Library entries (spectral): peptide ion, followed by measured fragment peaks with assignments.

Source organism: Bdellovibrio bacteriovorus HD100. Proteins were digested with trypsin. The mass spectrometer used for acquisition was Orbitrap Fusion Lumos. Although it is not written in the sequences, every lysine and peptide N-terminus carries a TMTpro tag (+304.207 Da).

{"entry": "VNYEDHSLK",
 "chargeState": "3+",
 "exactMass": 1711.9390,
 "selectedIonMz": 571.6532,
 "ms2": [[110.071, 58, "imm H"], [225.097, 12, "int(HS)"], [226.822, 33], [230.170, 11], [233.181, 4], [250.118, 3, "int(NY-CO)"], [253.093, 8, "int(DH)"], [278.113, 3, "int(NY)"], [305.214, 14, "tag ion"], [318.687, 3], [322.115, 3, "int(DHS-H2O)"], [340.124, 7, "int(DHS)"], [376.288, 7, "a1+"], [385.745, 9, "y4-H2O++"], [388.289, 4], [394.751, 15, "y4++"], [404.282, 30, "b1+"], [408.138, 3, "int(YED)"], [434.745, 4], [443.259, 6, "y5-H2O++"], [450.317, 6], [451.319, 57, "y1+"], [517.764, 18], [518.324, 43, "b2+"], [531.763, 22, "b6++"], [561.280, 14], [564.404, 52, "y2+"], [565.651, 16, "prec-H2O+++"], [566.273, 23, "b7-H2O++"], [575.279, 29, "b7++"], [622.818, 5, "b8-H2O++"], [640.827, 4], [650.432, 7], [651.435, 80, "y3+"], [653.395, 8, "a3+"], [655.339, 6, "y8++"], [661.422, 4], [681.389, 22, "b3+"], [695.864, 3], [768.401, 7], [776.413, 7], [777.410, 8], [777.921, 10], [779.420, 15], [788.495, 11, "y4+"], [810.431, 27, "b4+"], [903.386, 3], [903.519, 8, "y5+"], [924.456, 3], [925.457, 100, "b5+"], [981.461, 3], [1014.554, 3, "y6-H2O+"], [1032.564, 3, "y6+"], [1034.510, 3], [1062.513, 4, "b6+"], [1104.670, 31], [1149.557, 5, "b7+"], [1372.669, 3], [1374.670, 3], [1390.688, 5], [1392.661, 3], [1394.675, 5], [1400.704, 5], [1402.732, 4]]}
Match probability: 99%

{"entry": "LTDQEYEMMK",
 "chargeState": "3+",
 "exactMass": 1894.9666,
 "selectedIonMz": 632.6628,
 "ms2": [[136.075, 58, "imm Y"], [217.117, 4], [226.818, 36], [226.833, 5], [230.169, 4], [233.180, 3], [241.081, 5], [247.107, 3], [265.117, 7, "int(EY-CO)"], [291.684, 5, "y2++"], [293.111, 16, "int(EY)"], [305.214, 9, "tag ion"], [308.685, 5], [326.203, 4], [356.107, 6], [381.720, 6], [388.286, 5], [390.303, 3, "a1+"], [401.036, 2], [418.297, 31, "b1+"], [433.734, 2], [437.237, 2], [446.240, 10], [450.316, 5], [451.318, 87, "y1+"], [483.222, 2], [501.335, 6, "b2-H2O+"], [519.345, 23, "b2+"], [527.771, 2], [529.661, 2], [533.325, 2], [548.372, 4], [581.361, 3], [582.358, 72, "y2+"], [612.346, 2], [634.371, 46, "b3+"], [651.397, 7], [696.351, 3], [712.390, 2], [713.399, 36, "y3+"], [734.435, 2, "a4+"], [744.422, 2, "b4-H2O+"], [745.394, 3], [762.429, 44, "b4+"], [767.384, 12], [824.428, 7, "y4-H2O+"], [842.440, 15, "y4+"], [863.477, 11, "a5+"], [866.457, 11], [874.447, 8, "b5-NH3+"], [890.466, 5], [891.472, 100, "b5+"], [932.534, 3], [965.522, 4], [1005.509, 5, "y5+"], [1026.537, 3, "a6+"], [1054.535, 8, "b6+"], [1155.576, 3, "a7+"], [1183.571, 13, "b7+"], [1567.736, 3]]}
Match probability: 99%

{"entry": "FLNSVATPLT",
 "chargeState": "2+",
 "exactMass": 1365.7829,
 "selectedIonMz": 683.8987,
 "ms2": [[183.149, 62, "int(PL-CO)"], [211.144, 49, "int(PL)"], [215.139, 9, "y2-H2O+"], [224.139, 4], [225.042, 5], [226.817, 18], [233.149, 14, "y2+"], [233.180, 3], [239.094, 6], [252.134, 4], [299.062, 4], [305.214, 9, "tag ion"], [312.191, 33, "y3-H2O+"], [330.202, 57, "y3+"], [340.209, 7], [355.069, 11], [359.028, 27], [369.727, 8], [374.719, 36], [383.231, 3, "int(ATPL)"], [383.724, 20], [410.255, 8], [410.748, 7], [419.261, 4], [424.253, 13], [424.289, 9, "a1+"], [429.088, 8], [431.249, 10, "y4+"], [433.259, 3], [451.319, 8], [452.283, 41, "b1+"], [519.300, 4], [537.372, 3, "a2+"], [544.824, 9], [558.822, 3], [565.366, 37, "b2+"], [582.393, 3], [608.340, 2], [651.414, 3, "a3+"], [674.848, 3], [679.409, 52, "b3+"], [704.442, 2], [716.464, 2], [738.448, 11, "a4+"], [748.431, 45, "b4-H2O+"], [765.442, 2], [766.441, 100, "b4+"], [819.504, 3], [820.492, 3], [835.501, 2], [837.515, 19, "a5+"], [847.497, 18, "b5-H2O+"], [848.490, 4, "b5-NH3+"], [865.509, 56, "b5+"], [908.548, 3, "a6+"], [918.529, 2, "b6-H2O+"], [919.523, 4, "b6-NH3+"], [936.546, 62, "b6+"], [993.571, 12], [1009.597, 7, "a7+"], [1019.582, 18, "b7-H2O+"], [1037.594, 24, "b7+"], [1156.131, 2], [1206.618, 2]]}
Match probability: 99%

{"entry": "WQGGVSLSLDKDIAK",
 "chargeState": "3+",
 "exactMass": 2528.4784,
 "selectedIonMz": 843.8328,
 "ms2": [[226.815, 11], [226.832, 5], [230.170, 11], [233.179, 10], [288.203, 26], [305.214, 16, "tag ion"], [348.256, 7], [376.251, 29], [451.320, 22, "y1+"], [460.253, 5], [463.298, 13, "a1+"], [491.294, 23, "b1+"], [522.357, 24, "y2+"], [548.336, 4], [574.350, 5], [591.888, 19, "y5++"], [619.353, 15, "b2+"], [635.442, 20, "y3+"], [649.405, 4, "y6++"], [676.373, 4, "b3+"], [733.393, 7, "b4+"], [749.462, 6, "y8++"], [750.468, 9, "y4+"], [780.491, 4], [801.448, 5], [802.446, 7], [832.463, 10, "b5+"], [838.163, 13, "prec-NH3+++"], [850.020, 6], [891.020, 6], [919.496, 8, "b6+"], [948.029, 12, "b12++"], [948.531, 22, "b12++ 13C"], [956.074, 6, "y13++"], [956.578, 12, "y13++ 13C"], [1004.571, 6, "b13++"], [1005.073, 9, "b13++ 13C"], [1012.093, 7], [1020.106, 6, "y14++"], [1020.605, 10, "y14++ 13C"], [1021.636, 8], [1032.579, 5, "b7+"], [1040.595, 7], [1113.629, 11], [1176.669, 12], [1184.682, 36], [1185.180, 100], [1187.691, 34], [1297.797, 4, "y6+"], [1310.697, 5], [1311.697, 27], [1347.722, 11, "b10+"], [1348.727, 12, "b10+ 13C"], [1399.737, 8], [1497.910, 4, "y8+"], [1525.806, 16], [1526.802, 29], [1530.813, 5], [1537.898, 3], [1699.027, 3], [1751.002, 3], [2207.222, 7], [2208.226, 18], [2218.243, 5]]}
Match probability: 99%

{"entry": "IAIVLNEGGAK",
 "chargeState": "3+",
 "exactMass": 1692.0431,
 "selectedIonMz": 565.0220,
 "ms2": [[226.822, 100], [228.134, 7, "int(LN)"], [230.169, 8], [233.180, 7], [237.764, 4], [243.388, 4], [244.092, 12, "int(NE)"], [283.573, 5], [305.214, 19, "tag ion"], [388.287, 6], [390.305, 6, "a1+"], [400.224, 4], [401.166, 5], [407.791, 5], [418.298, 30, "b1+"], [436.252, 6], [451.319, 52, "y1+"], [476.995, 5], [489.335, 40, "b2+"], [501.241, 11], [522.357, 16, "y2+"], [548.335, 13], [554.978, 5], [579.377, 17, "y3+"], [594.370, 4], [602.419, 74, "b3+"], [636.398, 31, "y4+"], [701.487, 68, "b4+"], [734.437, 6], [745.377, 7], [765.441, 11, "y5+"], [814.571, 19, "b5+"], [851.890, 4], [928.615, 5, "b6+"], [1156.090, 4]]}
Match probability: 99%

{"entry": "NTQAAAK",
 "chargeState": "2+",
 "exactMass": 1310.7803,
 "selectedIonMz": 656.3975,
 "ms2": [[226.822, 22], [230.170, 19], [248.194, 3], [305.215, 7, "tag ion"], [388.287, 3], [391.263, 3, "a1+"], [419.258, 20, "b1+"], [437.274, 2], [451.320, 27, "y1+"], [476.279, 3], [492.310, 4, "a2+"], [520.303, 11, "b2+"], [522.358, 20, "y2+"], [537.328, 3], [538.028, 1], [593.395, 21, "y3+"], [604.331, 3], [620.368, 5, "a3+"], [634.385, 2], [647.391, 7, "prec-H2O++"], [647.884, 14, "prec-NH3++"], [648.363, 25, "b3+"], [664.432, 21, "y4+"], [691.408, 5, "a4+"], [719.400, 31, "b4+"], [737.419, 3], [745.290, 3], [762.445, 2, "a5+"], [773.411, 3, "b5-NH3+"], [775.467, 3, "y5-NH3+"], [790.438, 26, "b5+"], [792.488, 9, "y5+"], [833.481, 3, "a6+"], [844.458, 2], [851.464, 2], [857.724, 2], [861.474, 20, "b6+"], [879.488, 5], [893.536, 12, "y6+"], [926.508, 3], [990.558, 2], [1001.542, 2], [1007.577, 9], [1064.610, 2], [1082.622, 14], [1137.640, 8], [1138.642, 11], [1149.659, 4], [1152.653, 4], [1153.659, 11], [1154.665, 49], [1155.667, 100], [1237.992, 2]]}
Match probability: 99%